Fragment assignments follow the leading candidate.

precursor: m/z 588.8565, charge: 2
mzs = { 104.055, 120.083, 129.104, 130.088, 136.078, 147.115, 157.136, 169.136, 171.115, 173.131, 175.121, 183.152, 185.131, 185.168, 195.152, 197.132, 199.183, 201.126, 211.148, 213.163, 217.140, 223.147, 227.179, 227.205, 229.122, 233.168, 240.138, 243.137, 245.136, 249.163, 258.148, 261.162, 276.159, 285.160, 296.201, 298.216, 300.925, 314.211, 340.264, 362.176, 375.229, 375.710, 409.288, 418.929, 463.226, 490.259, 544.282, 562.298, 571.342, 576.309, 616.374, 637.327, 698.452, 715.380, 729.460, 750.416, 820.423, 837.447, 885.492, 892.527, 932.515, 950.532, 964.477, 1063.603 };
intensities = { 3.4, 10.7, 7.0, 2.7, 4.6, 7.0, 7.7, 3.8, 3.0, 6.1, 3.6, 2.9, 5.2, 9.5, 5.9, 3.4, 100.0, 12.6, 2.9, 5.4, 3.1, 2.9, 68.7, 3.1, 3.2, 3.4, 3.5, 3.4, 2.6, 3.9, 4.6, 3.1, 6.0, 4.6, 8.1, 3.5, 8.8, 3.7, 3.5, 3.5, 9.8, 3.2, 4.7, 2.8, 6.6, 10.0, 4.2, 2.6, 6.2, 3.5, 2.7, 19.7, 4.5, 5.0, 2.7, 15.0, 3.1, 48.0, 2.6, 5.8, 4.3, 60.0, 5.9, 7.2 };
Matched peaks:
147.115 → y1+
276.159 → y2+
375.229 → y3+
490.259 → y4+
637.327 → y5+
750.416 → y6+
375.710 → y6++
837.447 → y7+
950.532 → y8+
227.179 → b2+
340.264 → b3+
129.104 → y1-H2O+
130.088 → y1-NH3+
258.148 → y2-H2O+
820.423 → y7-NH3+
932.515 → y8-H2O+
409.288 → b4-H2O+
199.183 → a2+
173.131 → internal LS-CO
201.126 → internal LS
229.122 → internal VE
233.168 → internal IF-CO
261.162 → internal IF
296.201 → internal LLS-H2O
314.211 → internal LLS
362.176 → internal FDV
463.226 → internal SIFD
120.083 → imm F
Best hit: LLLSIFDVEK, probability 0.99
PTMs: none; Formula: C56H93N11O16; Monoisotopic mass: 1175.6802 Da; Precursor mass error: +15.5 ppm; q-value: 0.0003; Source protein: lipoate--protein ligase (lplJ, A0A1D2LUD1); Residues: 202-211

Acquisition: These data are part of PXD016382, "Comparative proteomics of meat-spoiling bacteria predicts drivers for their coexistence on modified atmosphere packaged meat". Recorded for this sample: material: bacterial cells; medium: meat simulation medium; time: exponential growth phase. The proteins had been digested by trypsin. Recorded with HCD fragmentation (instrument: Q Exactive HF-X).